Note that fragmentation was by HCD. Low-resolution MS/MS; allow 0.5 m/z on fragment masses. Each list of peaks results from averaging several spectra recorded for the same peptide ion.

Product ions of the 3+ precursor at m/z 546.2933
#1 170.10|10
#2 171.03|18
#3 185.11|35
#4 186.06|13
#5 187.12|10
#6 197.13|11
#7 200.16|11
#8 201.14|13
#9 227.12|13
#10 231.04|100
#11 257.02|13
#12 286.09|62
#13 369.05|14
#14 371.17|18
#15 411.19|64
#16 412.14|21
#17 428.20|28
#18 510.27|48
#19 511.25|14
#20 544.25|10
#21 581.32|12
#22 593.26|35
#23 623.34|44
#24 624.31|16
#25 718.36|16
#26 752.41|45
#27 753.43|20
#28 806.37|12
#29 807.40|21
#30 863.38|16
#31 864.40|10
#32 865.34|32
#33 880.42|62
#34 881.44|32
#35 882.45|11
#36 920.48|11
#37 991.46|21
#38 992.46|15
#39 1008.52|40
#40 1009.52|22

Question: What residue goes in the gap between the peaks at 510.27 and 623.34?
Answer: A gap of 113.07 fits leucine or isoleucine (L/I), residue mass 113.08.

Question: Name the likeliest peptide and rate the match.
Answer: TEIDGLQQELVHVR (99%)

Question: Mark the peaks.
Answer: 231.04: b_2 | 257.02: y_2-NH3 | 411.19: y_3 | 412.14: y_3 isotope | 510.27: y_4 | 511.25: y_4 isotope | 581.32: y_10-NH3^2 or y_10-H2O^2 | 623.34: y_5 | 624.31: y_5 isotope | 752.41: y_6 | 753.43: y_6 isotope | 863.38: y_7-NH3 | 864.40: y_7-NH3 isotope | 880.42: y_7 | 881.44: y_7 isotope | 991.46: y_8-NH3 | 992.46: y_8-NH3 isotope | 1008.52: y_8 | 1009.52: y_8 isotope

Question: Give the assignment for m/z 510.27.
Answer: The peak at m/z 510.27 is the ion y_4, which here means the last 4 residues (VHVR), charge 1+.

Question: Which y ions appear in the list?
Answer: y3, y4, y5, y6, y7 and y8.

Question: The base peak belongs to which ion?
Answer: Ion: b_2. m/z: 231.04. Corresponds to the first 2 residues (TE), charge 1+.